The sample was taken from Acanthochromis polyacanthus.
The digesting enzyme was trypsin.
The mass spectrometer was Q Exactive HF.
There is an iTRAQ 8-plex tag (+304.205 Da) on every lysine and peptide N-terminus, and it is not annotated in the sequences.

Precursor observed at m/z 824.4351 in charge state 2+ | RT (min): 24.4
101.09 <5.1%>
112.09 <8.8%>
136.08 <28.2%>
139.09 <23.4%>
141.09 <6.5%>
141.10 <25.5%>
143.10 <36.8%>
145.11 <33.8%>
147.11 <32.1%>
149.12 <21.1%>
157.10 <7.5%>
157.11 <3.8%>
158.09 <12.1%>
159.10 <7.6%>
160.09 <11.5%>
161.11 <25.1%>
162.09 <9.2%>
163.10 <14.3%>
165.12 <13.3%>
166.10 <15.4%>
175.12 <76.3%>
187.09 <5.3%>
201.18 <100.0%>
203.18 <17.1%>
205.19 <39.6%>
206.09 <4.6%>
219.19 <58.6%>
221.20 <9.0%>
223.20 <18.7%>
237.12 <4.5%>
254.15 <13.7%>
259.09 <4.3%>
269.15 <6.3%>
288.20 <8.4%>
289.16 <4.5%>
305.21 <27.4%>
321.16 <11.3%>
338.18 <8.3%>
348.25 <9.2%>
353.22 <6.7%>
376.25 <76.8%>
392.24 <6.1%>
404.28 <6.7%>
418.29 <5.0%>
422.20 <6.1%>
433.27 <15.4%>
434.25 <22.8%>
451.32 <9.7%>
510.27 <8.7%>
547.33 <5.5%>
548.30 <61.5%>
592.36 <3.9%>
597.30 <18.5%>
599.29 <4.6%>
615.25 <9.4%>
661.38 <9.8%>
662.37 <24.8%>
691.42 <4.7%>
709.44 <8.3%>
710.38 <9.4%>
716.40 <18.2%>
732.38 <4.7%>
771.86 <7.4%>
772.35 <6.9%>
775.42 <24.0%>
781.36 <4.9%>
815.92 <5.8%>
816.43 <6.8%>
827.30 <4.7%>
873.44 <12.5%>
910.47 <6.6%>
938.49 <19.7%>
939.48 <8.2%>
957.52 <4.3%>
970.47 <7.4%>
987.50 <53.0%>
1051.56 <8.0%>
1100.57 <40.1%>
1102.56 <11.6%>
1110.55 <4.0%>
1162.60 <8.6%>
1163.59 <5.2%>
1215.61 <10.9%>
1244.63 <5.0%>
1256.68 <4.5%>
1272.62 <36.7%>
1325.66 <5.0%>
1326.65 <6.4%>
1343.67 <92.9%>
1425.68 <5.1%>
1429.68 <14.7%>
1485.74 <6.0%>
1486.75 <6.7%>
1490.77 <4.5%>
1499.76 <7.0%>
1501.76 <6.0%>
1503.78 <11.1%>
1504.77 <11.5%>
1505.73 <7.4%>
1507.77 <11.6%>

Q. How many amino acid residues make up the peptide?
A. 12 amino acid residues.

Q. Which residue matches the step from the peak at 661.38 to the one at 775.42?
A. Subtraction gives 114.04, which matches the residue mass of asparagine (N) (114.04).

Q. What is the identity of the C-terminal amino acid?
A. The residue is arginine (R).

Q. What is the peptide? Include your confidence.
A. AGDINYISATYR
How sure: confident, 99%
Other contenders: none close

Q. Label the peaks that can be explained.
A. {"376.25": "b1", "175.12": "y1", "548.30": "b3", "987.50": "y8", "1100.57": "y9", "1272.62": "y11", "136.08": "imm. Y", "305.21": "tag ion", "775.42": "b5", "938.49": "b6", "597.30": "y5", "433.27": "b2", "873.44": "y7", "158.09": "y1-NH3", "321.16": "y2-NH3", "1215.61": "y10", "661.38": "b4", "710.38": "y6", "348.25": "a1", "112.09": "imm. R-NH3", "510.27": "y4", "338.18": "y2", "1051.56": "b7", "970.47": "y8-NH3", "816.43": "precursor-NH3^2+ isotope", "422.20": "y3-NH3", "815.92": "precursor-NH3^2+", "599.29": "y10-H2O^2+", "157.11": "y1-H2O"}

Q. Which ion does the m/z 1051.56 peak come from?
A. The peak at m/z 1051.56 comes from b7, that is, the first 7 residues (AGDINYI), charge 1+.